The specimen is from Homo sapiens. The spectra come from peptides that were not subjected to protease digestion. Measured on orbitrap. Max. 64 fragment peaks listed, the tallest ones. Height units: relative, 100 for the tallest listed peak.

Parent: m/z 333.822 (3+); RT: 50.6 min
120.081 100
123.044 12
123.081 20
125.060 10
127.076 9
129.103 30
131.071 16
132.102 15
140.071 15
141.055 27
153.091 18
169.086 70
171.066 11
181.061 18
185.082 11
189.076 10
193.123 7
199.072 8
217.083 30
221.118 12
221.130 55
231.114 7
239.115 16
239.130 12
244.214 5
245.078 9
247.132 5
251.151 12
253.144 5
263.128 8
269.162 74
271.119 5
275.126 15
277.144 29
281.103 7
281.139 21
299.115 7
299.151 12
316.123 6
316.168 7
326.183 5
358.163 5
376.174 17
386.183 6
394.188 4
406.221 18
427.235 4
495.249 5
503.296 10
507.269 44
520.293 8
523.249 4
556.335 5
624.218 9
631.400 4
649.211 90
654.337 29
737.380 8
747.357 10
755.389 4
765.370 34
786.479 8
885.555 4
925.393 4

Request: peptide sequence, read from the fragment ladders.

The neutral mass is 998.444 Da for the 3+ precursor at m/z 333.822.

With water plus a proton (19.018) as the starting point, the y ladder from the C-terminus reads:
y1 132.102: +113.084 = L/I
y2 269.162: +137.060 = H
y3 406.221: +137.059 = H
y4 507.269: +101.048 = T
y5 654.337: +147.068 = F
y6 755.389: +101.052 = T
Interval from the last y ion to the full peptide (MH+): 244.06 = tentatively D + E, order unknown

Partial sequence: <244.06>TFTHHL. Mass does not tell L from I, so L stands for either.

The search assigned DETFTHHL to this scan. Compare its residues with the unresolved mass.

244.06 Da is DE, whose residues add up to 244.070.
Its calculated mass is 998.446 Da, and the precursor gives 998.444.

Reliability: confident, 99%
What each peak is:
* 120.081 = immonium F
* 269.162 = y2
* 507.269 = y4
* 217.083 = a2
* 654.337 = y5
* 406.221 = y3
* 376.174 = internal-THH
* 132.102 = y1
* 251.151 = y2-18
* 245.078 = b2
* 737.380 = y6-18
* 386.183 = internal-FTH
* 358.163 = internal-THH-18
* 755.389 = y6